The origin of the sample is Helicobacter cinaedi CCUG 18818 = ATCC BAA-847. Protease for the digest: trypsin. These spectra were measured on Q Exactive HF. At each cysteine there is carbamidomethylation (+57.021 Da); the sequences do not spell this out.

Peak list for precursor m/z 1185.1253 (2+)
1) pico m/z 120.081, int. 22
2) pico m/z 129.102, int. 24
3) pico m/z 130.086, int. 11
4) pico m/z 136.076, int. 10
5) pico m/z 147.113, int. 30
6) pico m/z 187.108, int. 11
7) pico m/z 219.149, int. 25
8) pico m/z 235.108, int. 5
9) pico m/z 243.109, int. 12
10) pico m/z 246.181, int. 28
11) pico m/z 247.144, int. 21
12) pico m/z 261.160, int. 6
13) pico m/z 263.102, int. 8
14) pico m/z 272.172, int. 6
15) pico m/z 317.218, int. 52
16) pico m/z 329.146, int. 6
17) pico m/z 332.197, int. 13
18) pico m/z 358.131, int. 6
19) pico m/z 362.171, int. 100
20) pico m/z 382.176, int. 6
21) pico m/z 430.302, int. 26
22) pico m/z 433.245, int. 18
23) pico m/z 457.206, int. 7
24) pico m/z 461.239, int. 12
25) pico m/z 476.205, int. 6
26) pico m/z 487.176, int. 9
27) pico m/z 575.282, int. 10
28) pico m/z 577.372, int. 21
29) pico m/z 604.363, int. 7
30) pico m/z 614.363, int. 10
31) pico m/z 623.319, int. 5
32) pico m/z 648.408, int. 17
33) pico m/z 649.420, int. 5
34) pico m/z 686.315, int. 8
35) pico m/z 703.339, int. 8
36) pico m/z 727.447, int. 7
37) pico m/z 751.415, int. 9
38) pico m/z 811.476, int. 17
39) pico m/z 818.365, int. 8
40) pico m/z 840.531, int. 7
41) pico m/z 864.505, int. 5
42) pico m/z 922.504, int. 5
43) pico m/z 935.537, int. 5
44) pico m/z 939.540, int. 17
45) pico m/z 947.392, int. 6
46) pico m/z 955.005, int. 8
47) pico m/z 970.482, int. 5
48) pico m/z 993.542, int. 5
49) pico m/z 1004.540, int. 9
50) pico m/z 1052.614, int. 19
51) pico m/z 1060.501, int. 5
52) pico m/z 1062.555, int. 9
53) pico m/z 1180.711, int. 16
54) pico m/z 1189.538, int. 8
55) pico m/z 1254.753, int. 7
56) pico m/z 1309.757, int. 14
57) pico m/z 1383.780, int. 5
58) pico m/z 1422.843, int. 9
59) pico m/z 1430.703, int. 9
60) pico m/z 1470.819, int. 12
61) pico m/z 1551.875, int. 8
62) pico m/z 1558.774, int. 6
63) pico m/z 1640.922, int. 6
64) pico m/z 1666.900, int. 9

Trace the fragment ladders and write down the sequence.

The precursor, m/z 1185.1253 with charge state 2+, has neutral mass 2368.236 Da.

Start at 19.018 (water plus a proton) and follow the y series from the C-terminus:
y1 147.113: +128.095 = K
y2 246.181: +99.068 = V
y3 317.218: +71.037 = A
y4 430.302: +113.084 = L/I
y5 577.372: +147.070 = F
y6 648.408: +71.036 = A
y7 811.476: +163.068 = Y
y8 939.540: +128.064 = Q
y9 1052.614: +113.074 = L/I
y10 1180.711: +128.097 = K
y11 1309.757: +129.046 = E
y12 1422.843: +113.086 = L/I
y13 1551.875: +129.032 = E
y14 1666.900: +115.025 = D
Step from the final y ion to the whole peptide (MH+): 702.34 = a gap that this step does not resolve

b fragments, read from the N-terminus, starting with one proton (1.007):
b2 247.144: +246.137 = a gap that could be F + V
b3 362.171: +115.027 = D
b4 461.239: +99.068 = V
b5 575.282: +114.043 = N
b6 703.339: +128.057 = Q
b7 818.365: +115.026 = D
b9 1060.501: +242.136 = a gap that could be E + L/I, or K + N
b10 1189.538: +129.037 = E
b12 1430.703: +241.165 = a gap that could be K + L/I
b13 1558.774: +128.071 = Q

Partial sequence: <gap 246.137>DVNQDELEKLQYAFLAVK. Leu and Ile weigh the same, so both are written L.

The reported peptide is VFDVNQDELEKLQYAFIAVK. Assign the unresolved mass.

VF accounts for the 246.137 gap (calc. 246.137).
Total: 2368.231 Da calculated, 2368.236 Da from the precursor.

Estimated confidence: 99%
Labelled peaks:
mz,ion
120.08,immonium F
129.10,y1-H2O
130.09,y1-NH3
136.08,immonium Y
147.11,y1
219.15,a2
235.11,YA internal
243.11,NQ internal
246.18,y2
247.14,b2
261.16,FI internal
263.10,FD internal
317.22,y3
329.15,DVN internal
332.20,AFI internal
362.17,b3
382.18,YAF internal
430.30,y4
433.25,a4
457.21,DVNQ internal
461.24,b4
487.18,NQDE internal
575.28,b5
577.37,y5
648.41,y6
686.32,b6-NH3
703.34,b6
811.48,y7
818.37,b7
922.50,y8-NH3
939.54,y8
955.01,y16^2+
970.48,b16^2+
1004.54,y17^2+
1052.61,y9
1060.50,b9
1180.71,y10
1189.54,b10
1309.76,y11
1422.84,y12
1430.70,b12
1551.88,y13
1558.77,b13
1666.90,y14